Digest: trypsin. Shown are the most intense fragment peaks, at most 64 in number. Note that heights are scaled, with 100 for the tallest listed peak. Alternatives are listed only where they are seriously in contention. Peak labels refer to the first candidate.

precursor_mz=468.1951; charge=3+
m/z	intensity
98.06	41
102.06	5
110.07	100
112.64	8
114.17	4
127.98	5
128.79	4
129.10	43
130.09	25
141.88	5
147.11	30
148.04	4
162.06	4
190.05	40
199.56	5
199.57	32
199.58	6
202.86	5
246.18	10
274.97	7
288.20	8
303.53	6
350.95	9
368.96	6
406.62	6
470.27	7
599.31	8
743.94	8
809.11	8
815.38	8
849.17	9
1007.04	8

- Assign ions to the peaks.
  102.06 is imm E; 110.07 is imm H; 129.10 is y1-H2O; 130.09 is y1-NH3; 147.11 is y1; 162.06 is a1; 190.05 is b1; 246.18 is y2; 470.27 is y4; 599.31 is y5; 815.38 is y7

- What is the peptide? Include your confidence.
  (ac)-M(ox)M(ox)NHDTESHVK (0.99)

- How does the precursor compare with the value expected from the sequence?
  Since the calculated m/z is 468.1957, the error works out to -1.3 ppm.

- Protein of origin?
  Paramyosin (P06198), residues 1 to 11 (other genes whose proteins hold it: 1).

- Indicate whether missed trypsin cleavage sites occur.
  No missed sites.